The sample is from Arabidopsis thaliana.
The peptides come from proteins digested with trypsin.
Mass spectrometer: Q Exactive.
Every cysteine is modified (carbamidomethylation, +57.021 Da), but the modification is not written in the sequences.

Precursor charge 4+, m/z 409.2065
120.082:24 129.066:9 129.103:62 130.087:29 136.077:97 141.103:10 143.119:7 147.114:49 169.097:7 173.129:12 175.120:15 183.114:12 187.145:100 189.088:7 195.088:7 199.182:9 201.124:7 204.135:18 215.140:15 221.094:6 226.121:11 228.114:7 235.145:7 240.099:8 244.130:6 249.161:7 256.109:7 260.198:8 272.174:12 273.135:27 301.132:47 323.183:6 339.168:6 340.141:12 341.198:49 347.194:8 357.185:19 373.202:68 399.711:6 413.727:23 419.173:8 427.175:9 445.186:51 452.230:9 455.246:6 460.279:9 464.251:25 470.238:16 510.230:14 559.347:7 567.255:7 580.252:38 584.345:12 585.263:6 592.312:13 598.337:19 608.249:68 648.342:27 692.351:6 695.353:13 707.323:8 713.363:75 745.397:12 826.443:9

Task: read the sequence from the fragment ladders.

With a charge of 4+, the precursor at m/z 409.2065 amounts to 1632.797 Da as a neutral molecule.

y ladder (C-terminus first), start = water + proton (19.018):
y1 147.114: +128.096 = K
y2 204.135: +57.021 = G
y3 341.198: +137.063 = H
y4 470.238: +129.040 = E
y5 598.337: +128.099 = K
y6 713.363: +115.026 = D
y7 826.443: +113.080 = L/I
MH+ minus the last y ion: 807.36 = unidentified residues

Take a proton (1.007) as the start and read the b series from the N-terminus:
b2 301.132: +300.125 = perhaps H + Y, or N + W (order unknown)
b4 445.186: +144.054 = perhaps G + S (order unknown)
b5 608.249: +163.063 = Y
b6 707.323: +99.074 = V

From b 707.323, y 826.443 and the neutral mass: 101.05 = T

Combined: {300.125}{144.054}YVTLDKEHGK. These steps give only the mass of each gap. Leu and Ile weigh the same, so both are written L.

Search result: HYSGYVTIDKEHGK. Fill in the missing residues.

300.125: HY, 300.122 by calculation
144.054: SG, 144.053 by calculation
Total: 1632.790 Da calculated, 1632.797 Da from the precursor.

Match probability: 99%
Fragment ions:
- 147.114: y1
- 204.135: y2
- 341.198: y3
- 470.238: y4
- 598.337: y5
- 713.363: y6
- 357.185: y6++
- 826.443: y7
- 413.727: y7++
- 464.251: y8++
- 301.132: b2
- 445.186: b4
- 608.249: b5
- 707.323: b6
- 129.103: y1-H2O
- 130.087: y1-NH3
- 323.183: y3-H2O
- 452.230: y4-H2O
- 695.353: y6-H2O
- 455.246: y8-H2O++
- 427.175: b4-H2O
- 273.135: a2
- 580.252: a5
- 173.129: VT-CO internal
- 183.114: VT-H2O internal
- 187.145: TI-CO internal
- 195.088: HG internal
- 201.124: VT internal
- 215.140: TI internal
- 221.094: GY internal
- 244.130: DK internal
- 136.077: immonium Y